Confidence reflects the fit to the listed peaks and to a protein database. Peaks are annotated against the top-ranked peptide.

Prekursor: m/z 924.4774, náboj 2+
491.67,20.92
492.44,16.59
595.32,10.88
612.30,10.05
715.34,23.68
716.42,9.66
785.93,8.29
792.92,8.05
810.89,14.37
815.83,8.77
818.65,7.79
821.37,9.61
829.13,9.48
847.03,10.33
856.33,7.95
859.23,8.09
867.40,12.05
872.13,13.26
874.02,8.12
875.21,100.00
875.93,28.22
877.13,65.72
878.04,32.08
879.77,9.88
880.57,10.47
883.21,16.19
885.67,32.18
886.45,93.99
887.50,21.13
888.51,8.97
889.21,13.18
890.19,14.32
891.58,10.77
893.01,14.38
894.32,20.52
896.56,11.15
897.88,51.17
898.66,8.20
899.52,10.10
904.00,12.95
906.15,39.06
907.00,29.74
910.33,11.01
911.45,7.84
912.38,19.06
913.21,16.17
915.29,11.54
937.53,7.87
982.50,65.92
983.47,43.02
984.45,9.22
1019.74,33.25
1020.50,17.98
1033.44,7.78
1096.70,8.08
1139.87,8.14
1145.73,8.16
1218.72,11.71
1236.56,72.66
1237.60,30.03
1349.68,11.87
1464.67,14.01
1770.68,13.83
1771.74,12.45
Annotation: 937.53: y8, 1236.56: y11 +PSD, 1349.68: y12 +L, 1464.67: y13 +D, 810.89: y15^2 +GV, 867.40: y16^2 +L, 612.30: b6, 818.65: y7-18, 595.32: b6-17, 894.32: b9-17, 915.29: parent-18^2, 1237.60: y11 isotope
Possible identities:
- NLGVDLPSDTYVSQALR (confidence 90%)
Modified residues: none
Elemental formula: C80H130N22O28
Calculated monoisotopic mass: 1846.9425 Da
Precursor mass error: -1.2 ppm
Precursor neutral mass: 1846.940 Da
Stretches of unproven order: G3-V4, P7-D9, T10-R17

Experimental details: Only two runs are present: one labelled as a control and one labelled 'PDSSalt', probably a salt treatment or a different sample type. Enzymatic digestion was performed using trypsin. Fragmentation by CID. Low-resolution MS/MS; allow 0.5 m/z on fragment masses.